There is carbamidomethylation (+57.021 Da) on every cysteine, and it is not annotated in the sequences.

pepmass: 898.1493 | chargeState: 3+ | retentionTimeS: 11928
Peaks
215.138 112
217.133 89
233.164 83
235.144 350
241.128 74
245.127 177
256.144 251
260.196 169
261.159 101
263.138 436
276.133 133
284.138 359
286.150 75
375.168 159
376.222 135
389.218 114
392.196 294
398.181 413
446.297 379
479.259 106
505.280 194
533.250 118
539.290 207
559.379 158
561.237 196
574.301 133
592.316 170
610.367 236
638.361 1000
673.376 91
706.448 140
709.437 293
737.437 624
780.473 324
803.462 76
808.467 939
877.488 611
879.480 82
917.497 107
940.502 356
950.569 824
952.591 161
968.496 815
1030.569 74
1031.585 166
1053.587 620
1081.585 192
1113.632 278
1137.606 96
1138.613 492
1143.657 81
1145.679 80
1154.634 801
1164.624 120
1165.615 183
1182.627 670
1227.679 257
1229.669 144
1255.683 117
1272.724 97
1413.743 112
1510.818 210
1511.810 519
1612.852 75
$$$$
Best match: REPVGVVACITPWNYPFFLSVLK
Conf.: almost certain, 99%
PTMs: only the fixed ones
Chemical formula: C129H194N30O31S
Matched intensity: 65%
Cleavages seen: 15 of 22
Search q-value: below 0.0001
Order taken from the database: R1-E2, P3-G5, V7-A8, P16-F17, S20-V21, L22-K23
Assigned peaks: b_6 = 638.361, b_8 = 808.467, y_8 = 950.569, b_9 = 968.496, a_11 = 1154.634, b_11 = 1182.627, a_10 = 1053.587, PWN internal = 398.181, y_4 = 446.297, PW internal = 284.138, a_9 = 940.502, a_8 = 780.473, PFF internal = 392.196, y_9 = 1113.632, y_10 = 1227.679, PW-28 internal = 256.144, a_6 = 610.367, y_12 = 1510.818, b_5 = 539.290, PFFL internal = 505.280, b_10 = 1081.585, PF internal = 245.127, PFFLS internal = 592.316, y_2 = 260.196, CIT internal = 375.168, y_5 = 559.379, y_6 = 706.448, b_11-18 = 1164.624, y_11 = 1413.743, y_4-17^2 = 215.138, FL internal = 261.159, PF-28 internal = 217.133, FL-28 internal = 233.164, b_2 = 286.150

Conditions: The biological material was derived from Schistosoma mansoni. Sample conditions: material: male head; time: adult, 45 days after mouse infection; sex: male. The digesting enzyme was trypsin.